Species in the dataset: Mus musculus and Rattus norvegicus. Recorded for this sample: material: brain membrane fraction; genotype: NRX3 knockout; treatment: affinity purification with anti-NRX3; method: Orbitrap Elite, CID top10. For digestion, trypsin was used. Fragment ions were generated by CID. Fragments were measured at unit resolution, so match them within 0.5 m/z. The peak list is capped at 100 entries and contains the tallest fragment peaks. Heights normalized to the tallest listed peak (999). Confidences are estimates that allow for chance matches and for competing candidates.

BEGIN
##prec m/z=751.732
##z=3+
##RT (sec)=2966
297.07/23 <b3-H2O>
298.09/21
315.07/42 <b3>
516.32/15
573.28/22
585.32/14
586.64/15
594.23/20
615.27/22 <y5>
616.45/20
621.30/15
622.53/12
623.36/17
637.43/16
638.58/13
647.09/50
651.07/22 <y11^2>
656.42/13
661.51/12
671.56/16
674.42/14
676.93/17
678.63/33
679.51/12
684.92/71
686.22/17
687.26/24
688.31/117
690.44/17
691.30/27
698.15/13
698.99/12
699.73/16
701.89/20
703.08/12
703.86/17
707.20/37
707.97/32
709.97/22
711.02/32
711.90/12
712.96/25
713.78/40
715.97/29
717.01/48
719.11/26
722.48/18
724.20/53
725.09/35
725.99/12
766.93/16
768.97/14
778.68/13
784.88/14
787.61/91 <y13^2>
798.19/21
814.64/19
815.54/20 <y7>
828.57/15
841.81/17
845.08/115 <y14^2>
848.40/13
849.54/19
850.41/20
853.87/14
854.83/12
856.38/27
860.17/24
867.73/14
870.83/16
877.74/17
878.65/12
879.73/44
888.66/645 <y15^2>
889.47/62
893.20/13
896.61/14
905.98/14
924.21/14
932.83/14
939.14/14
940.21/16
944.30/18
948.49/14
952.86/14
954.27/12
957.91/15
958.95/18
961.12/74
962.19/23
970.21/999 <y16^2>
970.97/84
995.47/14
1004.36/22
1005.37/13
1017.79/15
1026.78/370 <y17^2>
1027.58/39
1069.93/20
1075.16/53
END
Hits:
1. NSLYSDC(+57.02)IIEDKTVVLQKK | firm
PTMs: carbamidomethylation on C7 | Explained intensity: 53% | Bond coverage: 8 of 18 | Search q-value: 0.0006 | Residues the ladder does not order: N1-S2, C7-I8, I9-K12, T13-V14, V15-K19